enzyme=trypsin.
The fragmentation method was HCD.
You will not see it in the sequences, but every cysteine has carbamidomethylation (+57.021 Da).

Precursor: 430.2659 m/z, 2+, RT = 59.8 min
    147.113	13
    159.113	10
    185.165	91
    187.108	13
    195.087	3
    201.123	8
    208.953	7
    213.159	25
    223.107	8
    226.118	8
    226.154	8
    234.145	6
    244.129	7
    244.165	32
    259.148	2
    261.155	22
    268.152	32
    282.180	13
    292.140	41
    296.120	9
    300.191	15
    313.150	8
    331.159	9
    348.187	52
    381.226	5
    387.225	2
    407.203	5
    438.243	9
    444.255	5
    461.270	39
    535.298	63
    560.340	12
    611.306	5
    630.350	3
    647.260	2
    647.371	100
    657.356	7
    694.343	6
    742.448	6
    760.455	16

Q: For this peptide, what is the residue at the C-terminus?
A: The residue is lysine (K).

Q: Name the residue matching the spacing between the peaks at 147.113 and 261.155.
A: Subtraction gives 114.042, which matches the residue mass of asparagine (N) (114.043).

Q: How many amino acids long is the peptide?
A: 8 residues.

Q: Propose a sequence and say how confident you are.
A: VLSVISNK
Reliability: 0.99

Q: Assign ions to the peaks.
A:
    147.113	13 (y1)
    159.113	10 (internal SV-CO)
    185.165	91 (a2)
    187.108	13 (internal SV)
    195.087	3 (?)
    201.123	8 (internal LS)
    208.953	7 (?)
    213.159	25 (b2)
    223.107	8 (?)
    226.118	8 (?)
    226.154	8 (?)
    234.145	6 (?)
    244.129	7 (y2-NH3)
    244.165	32 (?)
    259.148	2 (?)
    261.155	22 (y2)
    268.152	32 (?)
    282.180	13 (b3-H2O)
    292.140	41 (?)
    296.120	9 (?)
    300.191	15 (b3)
    313.150	8 (?)
    331.159	9 (y3-NH3)
    348.187	52 (y3)
    381.226	5 (?)
    387.225	2 (internal SVIS)
    407.203	5 (?)
    438.243	9 (?)
    444.255	5 (?)
    461.270	39 (y4)
    535.298	63 (?)
    560.340	12 (y5)
    611.306	5 (?)
    630.350	3 (y6-NH3)
    647.260	2 (?)
    647.371	100 (y6)
    657.356	7 (?)
    694.343	6 (?)
    742.448	6 (y7-H2O)
    760.455	16 (y7)

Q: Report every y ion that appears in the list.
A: y1, y2, y3, y4, y5, y6 and y7.

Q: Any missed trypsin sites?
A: No site was missed.